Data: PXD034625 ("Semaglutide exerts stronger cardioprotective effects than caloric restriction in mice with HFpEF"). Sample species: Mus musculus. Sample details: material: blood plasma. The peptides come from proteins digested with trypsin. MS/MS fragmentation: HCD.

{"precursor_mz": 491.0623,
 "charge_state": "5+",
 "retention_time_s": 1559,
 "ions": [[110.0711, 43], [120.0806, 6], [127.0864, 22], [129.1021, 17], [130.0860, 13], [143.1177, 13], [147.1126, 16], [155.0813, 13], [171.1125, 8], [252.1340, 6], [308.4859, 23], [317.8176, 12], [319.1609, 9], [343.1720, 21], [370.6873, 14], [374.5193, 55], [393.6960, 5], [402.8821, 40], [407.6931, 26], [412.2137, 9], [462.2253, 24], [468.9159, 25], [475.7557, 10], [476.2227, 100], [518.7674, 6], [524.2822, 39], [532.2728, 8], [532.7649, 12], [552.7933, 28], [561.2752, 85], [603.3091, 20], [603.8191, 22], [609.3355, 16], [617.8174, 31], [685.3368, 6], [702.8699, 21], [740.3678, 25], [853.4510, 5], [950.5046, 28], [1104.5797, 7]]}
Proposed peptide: [Carbamidomethyl]-RRAEDEHLGILGPPIHANVGDK (confidence 60%); RRAE[Carbamidomethyl]DEHLGILGPPIHANVGDK (confidence 10%)
Observed mass: 2450.275 Da
Ions assigned, assuming the first: 476.22 b7++ | 561.28 b9++ | 374.52 b9+++ | 110.07 imm H | 524.28 y10++ | 617.82 b10++ | 552.79 y11++ | 950.50 y9 | 407.69 b6++ | 468.92 b12+++ | 740.37 y7 | 127.09 internal-GP-CO | 702.87 b12++ | 343.17 b5++ | 603.31 y6 | 129.10 y1-H2O | 147.11 y1 | 609.34 y12++ | 370.69 y7++ | 130.09 y1-NH3 | 155.08 internal-GP | 143.12 internal-LG-CO | 532.76 b8++ | 317.82 b7+++ | 475.76 y9++ | 319.16 y3 | 412.21 b10+++ | 532.27 y5 | 171.11 internal-LG | 1104.58 y11 | 685.34 b5 | 252.13 internal-GPP | 853.45 y8